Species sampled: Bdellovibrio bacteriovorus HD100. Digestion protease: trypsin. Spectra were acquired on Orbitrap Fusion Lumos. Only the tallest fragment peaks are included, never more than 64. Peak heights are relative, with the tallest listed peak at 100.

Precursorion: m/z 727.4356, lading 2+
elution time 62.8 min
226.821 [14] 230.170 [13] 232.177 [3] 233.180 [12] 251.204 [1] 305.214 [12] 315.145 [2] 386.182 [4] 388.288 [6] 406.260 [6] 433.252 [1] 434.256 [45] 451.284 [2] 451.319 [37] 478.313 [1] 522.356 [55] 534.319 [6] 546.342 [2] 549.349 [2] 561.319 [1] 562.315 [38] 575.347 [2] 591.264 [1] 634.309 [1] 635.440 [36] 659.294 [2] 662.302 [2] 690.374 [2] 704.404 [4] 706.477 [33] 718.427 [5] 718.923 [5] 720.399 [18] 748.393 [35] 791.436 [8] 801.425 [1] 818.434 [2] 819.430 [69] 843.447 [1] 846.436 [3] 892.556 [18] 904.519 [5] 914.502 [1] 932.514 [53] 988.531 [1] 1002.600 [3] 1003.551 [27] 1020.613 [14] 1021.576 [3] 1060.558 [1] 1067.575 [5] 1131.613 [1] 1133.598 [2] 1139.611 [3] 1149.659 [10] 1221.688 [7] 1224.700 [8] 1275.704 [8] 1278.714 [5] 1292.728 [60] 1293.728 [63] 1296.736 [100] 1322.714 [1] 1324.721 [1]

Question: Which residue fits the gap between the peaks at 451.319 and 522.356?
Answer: Gap 71.037: alanine (A), residue mass 71.037.

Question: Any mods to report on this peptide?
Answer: Yes, the peptide bears a TMTpro tag on the N-terminus and a TMTpro tag on K7.

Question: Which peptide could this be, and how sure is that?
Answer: [TMTpro]-EQWAIAK[TMTpro]
ID confidence: 99%
Could also be: none

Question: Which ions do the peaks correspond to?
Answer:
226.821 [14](unknown) 230.170 [13](unknown) 232.177 [3](unknown) 233.180 [12](unknown) 251.204 [1](unknown) 305.214 [12](intact tag) 315.145 [2](internal-QW) 386.182 [4](internal-QWA) 388.288 [6](unknown) 406.260 [6](a1) 433.252 [1](unknown) 434.256 [45](b1) 451.284 [2](unknown) 451.319 [37](y1) 478.313 [1](unknown) 522.356 [55](y2) 534.319 [6](a2) 546.342 [2](unknown) 549.349 [2](unknown) 561.319 [1](unknown) 562.315 [38](b2) 575.347 [2](unknown) 591.264 [1](unknown) 634.309 [1](unknown) 635.440 [36](y3) 659.294 [2](unknown) 662.302 [2](unknown) 690.374 [2](unknown) 704.404 [4](unknown) 706.477 [33](y4) 718.427 [5](prec-H2O(2+)) 718.923 [5](prec-NH3(2+)) 720.399 [18](a3) 748.393 [35](b3) 791.436 [8](a4) 801.425 [1](b4-H2O) 818.434 [2](unknown) 819.430 [69](b4) 843.447 [1](unknown) 846.436 [3](unknown) 892.556 [18](y5) 904.519 [5](a5) 914.502 [1](b5-H2O) 932.514 [53](b5) 988.531 [1](unknown) 1002.600 [3](unknown) 1003.551 [27](b6) 1020.613 [14](y6) 1021.576 [3](unknown) 1060.558 [1](unknown) 1067.575 [5](unknown) 1131.613 [1](unknown) 1133.598 [2](unknown) 1139.611 [3](unknown) 1149.659 [10](unknown) 1221.688 [7](unknown) 1224.700 [8](unknown) 1275.704 [8](unknown) 1278.714 [5](unknown) 1292.728 [60](unknown) 1293.728 [63](unknown) 1296.736 [100](unknown) 1322.714 [1](unknown) 1324.721 [1](unknown)

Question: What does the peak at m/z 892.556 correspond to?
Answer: That's y5 at m/z 892.556, in other words the last 5 residues (WAIAK), charge 1+.

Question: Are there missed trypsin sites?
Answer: There are none.

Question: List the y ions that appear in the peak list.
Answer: y1, y2, y3, y4, y5 and y6.